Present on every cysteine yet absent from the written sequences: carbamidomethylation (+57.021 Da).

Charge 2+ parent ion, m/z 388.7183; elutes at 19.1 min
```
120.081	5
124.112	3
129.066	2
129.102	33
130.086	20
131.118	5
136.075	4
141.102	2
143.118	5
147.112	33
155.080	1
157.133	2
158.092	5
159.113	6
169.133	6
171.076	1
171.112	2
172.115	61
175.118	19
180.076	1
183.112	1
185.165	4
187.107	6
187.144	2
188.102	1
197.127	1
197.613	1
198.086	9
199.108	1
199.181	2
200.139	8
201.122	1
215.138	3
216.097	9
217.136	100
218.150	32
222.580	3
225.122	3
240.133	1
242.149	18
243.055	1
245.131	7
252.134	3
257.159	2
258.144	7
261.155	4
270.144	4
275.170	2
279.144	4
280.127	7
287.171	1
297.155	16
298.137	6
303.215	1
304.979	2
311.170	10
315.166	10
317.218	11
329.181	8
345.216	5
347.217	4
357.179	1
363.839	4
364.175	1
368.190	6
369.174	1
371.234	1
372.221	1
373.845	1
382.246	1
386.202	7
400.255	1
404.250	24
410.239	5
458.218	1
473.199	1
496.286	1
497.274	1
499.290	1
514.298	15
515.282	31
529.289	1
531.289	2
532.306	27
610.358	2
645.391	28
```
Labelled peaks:
129.102 → y1-H2O
130.086 → y1-NH3
143.118 → int. VA-CO
147.112 → y1
159.113 → int. SV-CO
171.112 → int. VA
187.107 → int. SV
188.102 → int. QS-CO
198.086 → int. QS-H2O
200.139 → y2-H2O
201.122 → y2-NH3
216.097 → int. QS
217.136 → a2
218.150 → y2
242.149 → int. LQ
245.131 → b2
258.144 → y5-NH3^2+
297.155 → int. QSV-H2O
311.170 → int. LQS-H2O
315.166 → int. QSV
317.218 → y3
329.181 → int. LQS
386.202 → int. QSVA
404.250 → y4
514.298 → y5-H2O
515.282 → y5-NH3
532.306 → y5
645.391 → y6
Candidate sequences:
1) MLQSVAK (confidence 0.99)
Formula: C33H61N9O10S; Matched intensity: 69%; Protein match: Inhibitor of Bruton tyrosine kinase (Ibtk, Q6ZPR6); Position in protein: 720-726; Protein's organism: Mus musculus; Observed mass: 775.422 Da

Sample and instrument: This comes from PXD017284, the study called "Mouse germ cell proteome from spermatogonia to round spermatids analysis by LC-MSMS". Material from Mus musculus was analysed. Experimental condition: material: male germ cells; fraction: fraction 4. Proteolysis: trypsin. Note that the data were acquired on Q Exactive HF with HCD fragmentation.